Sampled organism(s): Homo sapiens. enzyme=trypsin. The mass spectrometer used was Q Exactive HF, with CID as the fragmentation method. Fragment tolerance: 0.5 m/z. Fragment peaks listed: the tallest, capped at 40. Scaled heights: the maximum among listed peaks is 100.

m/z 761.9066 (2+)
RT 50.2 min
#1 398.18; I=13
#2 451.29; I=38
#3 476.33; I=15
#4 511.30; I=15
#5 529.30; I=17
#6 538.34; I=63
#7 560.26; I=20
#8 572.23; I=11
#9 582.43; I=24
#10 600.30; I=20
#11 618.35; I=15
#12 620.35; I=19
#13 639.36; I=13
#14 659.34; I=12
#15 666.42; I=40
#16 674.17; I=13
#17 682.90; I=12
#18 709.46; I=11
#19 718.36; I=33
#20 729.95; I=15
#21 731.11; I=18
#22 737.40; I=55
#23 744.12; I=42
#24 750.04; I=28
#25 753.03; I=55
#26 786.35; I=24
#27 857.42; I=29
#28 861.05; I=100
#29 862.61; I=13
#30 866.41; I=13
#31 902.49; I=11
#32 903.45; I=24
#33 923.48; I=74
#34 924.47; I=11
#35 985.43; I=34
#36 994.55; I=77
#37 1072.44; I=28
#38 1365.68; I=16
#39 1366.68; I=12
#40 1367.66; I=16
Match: SAEAGIAGEAQSK[TMTpro]
Estimated probability: 99%
Lower-ranked matches: none in contention
PTMs: a TMTpro tag on K13
Precursor error: +1.8 ppm
Neutral mass: 1521.799 Da
Matched peaks:
#1 398.18; I=13 (b5-18)
#2 451.29; I=38 (y1)
#3 476.33; I=15 (?)
#4 511.30; I=15 (b6-18)
#5 529.30; I=17 (b6)
#6 538.34; I=63 (y2)
#7 560.26; I=20 (?)
#8 572.23; I=11 (?)
#9 582.43; I=24 (?)
#10 600.30; I=20 (b7)
#11 618.35; I=15 (y10^2)
#12 620.35; I=19 (?)
#13 639.36; I=13 (b8-18)
#14 659.34; I=12 (?)
#15 666.42; I=40 (y3)
#16 674.17; I=13 (?)
#17 682.90; I=12 (y11^2)
#18 709.46; I=11 (y12-18^2)
#19 718.36; I=33 (y12^2)
#20 729.95; I=15 (?)
#21 731.11; I=18 (?)
#22 737.40; I=55 (y4)
#23 744.12; I=42 (?)
#24 750.04; I=28 (?)
#25 753.03; I=55 (precursor-18^2)
#26 786.35; I=24 (b9)
#27 857.42; I=29 (b10)
#28 861.05; I=100 (?)
#29 862.61; I=13 (?)
#30 866.41; I=13 (y5)
#31 902.49; I=11 (?)
#32 903.45; I=24 (?)
#33 923.48; I=74 (y6)
#34 924.47; I=11 (y6 M+1)
#35 985.43; I=34 (b11)
#36 994.55; I=77 (y7)
#37 1072.44; I=28 (b12)
#38 1365.68; I=16 (?)
#39 1366.68; I=12 (?)
#40 1367.66; I=16 (?)